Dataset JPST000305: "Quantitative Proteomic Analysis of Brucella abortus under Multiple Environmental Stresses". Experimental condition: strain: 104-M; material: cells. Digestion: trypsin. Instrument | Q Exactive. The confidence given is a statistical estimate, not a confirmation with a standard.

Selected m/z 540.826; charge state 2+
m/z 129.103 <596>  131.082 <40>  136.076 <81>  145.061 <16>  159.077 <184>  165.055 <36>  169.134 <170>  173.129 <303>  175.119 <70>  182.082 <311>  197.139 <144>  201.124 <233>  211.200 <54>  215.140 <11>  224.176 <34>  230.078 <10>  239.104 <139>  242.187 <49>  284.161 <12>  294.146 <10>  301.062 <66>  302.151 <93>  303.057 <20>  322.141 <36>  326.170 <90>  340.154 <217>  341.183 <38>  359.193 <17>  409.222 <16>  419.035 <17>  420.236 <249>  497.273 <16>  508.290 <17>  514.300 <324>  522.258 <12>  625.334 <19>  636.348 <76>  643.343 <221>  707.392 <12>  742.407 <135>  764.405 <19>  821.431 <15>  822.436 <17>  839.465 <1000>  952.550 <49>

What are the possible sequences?
KIPVEPIER
Probability correct: 99%

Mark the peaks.
175.12: y(1)
514.30: y(4)
643.34: y(5)
742.41: y(6)
839.47: y(7)
420.24: y(7)²⁺
952.55: y(8)
242.19: b(2)
497.27: y(4)-NH3
625.33: y(5)-H2O
822.44: y(7)-NH3
224.18: b(2)-H2O
326.17: internal PVE

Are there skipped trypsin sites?
1 found, after K1.

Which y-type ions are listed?
y1, y4, y5, y6, y7 and y8.

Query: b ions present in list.
b2.

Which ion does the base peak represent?
At m/z 839.465 the ion is y(7), which denotes the last 7 residues (PVEPIER), charge 1+.